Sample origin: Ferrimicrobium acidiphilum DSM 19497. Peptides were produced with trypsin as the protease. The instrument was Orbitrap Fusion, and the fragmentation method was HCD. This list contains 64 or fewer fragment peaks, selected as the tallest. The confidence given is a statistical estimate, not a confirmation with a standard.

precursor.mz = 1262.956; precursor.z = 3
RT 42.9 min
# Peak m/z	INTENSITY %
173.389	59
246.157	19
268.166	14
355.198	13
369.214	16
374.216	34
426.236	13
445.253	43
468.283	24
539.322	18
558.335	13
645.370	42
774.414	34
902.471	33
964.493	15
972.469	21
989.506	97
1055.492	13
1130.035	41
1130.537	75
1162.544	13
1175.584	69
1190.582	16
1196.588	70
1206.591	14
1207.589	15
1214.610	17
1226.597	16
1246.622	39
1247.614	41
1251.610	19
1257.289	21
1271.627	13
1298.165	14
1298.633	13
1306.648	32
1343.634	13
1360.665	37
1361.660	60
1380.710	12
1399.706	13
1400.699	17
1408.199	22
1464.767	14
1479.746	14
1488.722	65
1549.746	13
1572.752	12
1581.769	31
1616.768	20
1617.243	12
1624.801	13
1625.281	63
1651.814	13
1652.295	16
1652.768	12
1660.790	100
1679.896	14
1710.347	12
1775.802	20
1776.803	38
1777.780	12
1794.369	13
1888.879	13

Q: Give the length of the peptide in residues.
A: Peptide length = 36 residues.

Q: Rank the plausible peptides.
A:
1. ISPAVASWC(cam)GPKPITLGYLDGN(deam)GANAWSQESLAQAR	high

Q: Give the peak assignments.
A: y2 246.16 | y3 374.22 | y4 445.25 | y5 558.34 | y6 645.37 | y7 774.41 | y8 902.47 | y9 989.51 | y10 1175.58 | y11 1246.62 | y12 1360.67 | y14 1488.72 | y17 1775.80 | y18 1888.88 | y27++ 1408.20 | b4 369.21 | b5 468.28 | b6 539.32 | b9 972.47 | b14 1464.77 | b26++ 1306.65 | y12-NH3 1343.63 | y29-NH3++ 1572.75 | precursor-NH3+++ 1257.29 | internal PAV 268.17 | internal SPAV 355.20 | internal PAVAS 426.24 | y12 isotope 1361.66 | y17 isotope 1776.80

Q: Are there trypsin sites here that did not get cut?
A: No missed sites.

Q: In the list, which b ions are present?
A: b4, b5, b6, b9, b14 and b26.

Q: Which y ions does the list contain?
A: y2, y3, y4, y5, y6, y7, y8, y9, y10, y11, y12, y14, y17, y18 and y27.